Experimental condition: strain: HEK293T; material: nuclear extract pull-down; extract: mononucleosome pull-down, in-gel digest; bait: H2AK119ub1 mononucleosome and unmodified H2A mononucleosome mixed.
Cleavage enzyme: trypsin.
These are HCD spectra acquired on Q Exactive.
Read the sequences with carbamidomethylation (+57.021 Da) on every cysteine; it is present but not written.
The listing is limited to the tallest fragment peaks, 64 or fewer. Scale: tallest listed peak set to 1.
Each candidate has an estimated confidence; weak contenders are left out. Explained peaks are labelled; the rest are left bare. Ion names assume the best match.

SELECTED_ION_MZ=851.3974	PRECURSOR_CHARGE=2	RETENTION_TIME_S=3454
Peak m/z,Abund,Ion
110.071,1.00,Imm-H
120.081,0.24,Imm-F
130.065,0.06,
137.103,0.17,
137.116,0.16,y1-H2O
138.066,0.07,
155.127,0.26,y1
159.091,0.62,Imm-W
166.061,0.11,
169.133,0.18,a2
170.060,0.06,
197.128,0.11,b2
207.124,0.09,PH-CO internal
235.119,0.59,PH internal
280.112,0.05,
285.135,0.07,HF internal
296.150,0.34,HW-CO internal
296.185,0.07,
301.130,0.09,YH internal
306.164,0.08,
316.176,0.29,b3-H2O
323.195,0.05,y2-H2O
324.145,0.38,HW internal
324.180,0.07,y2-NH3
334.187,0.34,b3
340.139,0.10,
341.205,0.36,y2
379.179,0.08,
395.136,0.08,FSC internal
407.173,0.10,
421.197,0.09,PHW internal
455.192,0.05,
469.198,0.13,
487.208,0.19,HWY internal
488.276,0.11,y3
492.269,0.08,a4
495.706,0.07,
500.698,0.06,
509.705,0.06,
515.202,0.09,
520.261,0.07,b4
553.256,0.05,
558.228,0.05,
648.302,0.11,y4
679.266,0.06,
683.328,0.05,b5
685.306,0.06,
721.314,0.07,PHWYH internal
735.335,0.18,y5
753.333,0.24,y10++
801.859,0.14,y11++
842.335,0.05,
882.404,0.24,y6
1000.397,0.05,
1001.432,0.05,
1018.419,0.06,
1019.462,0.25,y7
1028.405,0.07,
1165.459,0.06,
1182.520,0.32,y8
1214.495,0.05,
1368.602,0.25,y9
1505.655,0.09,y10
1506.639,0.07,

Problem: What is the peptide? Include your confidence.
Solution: VPHWYHFSCFWK[Label:13C(6)15N(2)]
ID confidence: 0.99

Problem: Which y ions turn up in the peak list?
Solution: y1, y2, y3, y4, y5, y6, y7, y8, y9, y10 and y11.

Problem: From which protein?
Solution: Poly [ADP-ribose] polymerase 1 (PARP1, P09874), residues 48 to 59.

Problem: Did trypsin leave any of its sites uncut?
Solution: No missed sites.

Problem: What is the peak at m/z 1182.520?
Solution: m/z 1182.520 corresponds to y8, i.e. the last 8 residues (YHFSCFWK), charge 1+.